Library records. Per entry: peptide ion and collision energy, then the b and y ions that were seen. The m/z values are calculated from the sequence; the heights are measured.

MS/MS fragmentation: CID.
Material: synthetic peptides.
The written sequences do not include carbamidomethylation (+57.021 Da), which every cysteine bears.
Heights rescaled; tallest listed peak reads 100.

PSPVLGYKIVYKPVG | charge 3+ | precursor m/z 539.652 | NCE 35
185.092 [5%] b2
272.160 [5%] y3
381.213 [2%] b4
388.239 [1%] y7++
400.255 [2%] y4
452.287 [3%] y8++
478.284 [26%] b9++
494.297 [5%] b5
562.329 [4%] y10++
563.319 [6%] y5
618.871 [8%] y11++
662.387 [6%] y6
668.405 [3%] y12++
673.398 [2%] b12++
714.382 [10%] b7
716.932 [100%] y13++
721.924 [2%] b13++
760.448 [16%] y14++
771.458 [2%] b14++
775.471 [4%] y7
842.477 [2%] b8

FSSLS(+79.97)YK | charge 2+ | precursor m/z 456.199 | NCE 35
147.113 [12%] y1
235.108 [57%] b2
310.176 [15%] y2
322.140 [5%] b3
339.149 [4%] y5++
382.665 [3%] y6++
435.224 [10%] b4
477.174 [11%] y3
590.259 [12%] y4
602.222 [3%] b5
677.291 [100%] y5
764.323 [30%] y6
765.286 [15%] b6

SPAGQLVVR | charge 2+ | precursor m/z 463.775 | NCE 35
175.119 [13%] y1
185.092 [24%] b2
256.129 [26%] b3
274.187 [23%] y2
307.703 [3%] y5++
313.151 [9%] b4
371.732 [8%] y7++
373.256 [31%] y3
420.259 [100%] y8++
441.209 [15%] b5
486.340 [46%] y4
554.293 [11%] b6
614.398 [25%] y5
653.362 [10%] b7
671.420 [87%] y6
742.457 [82%] y7
752.430 [12%] b8
839.510 [1%] y8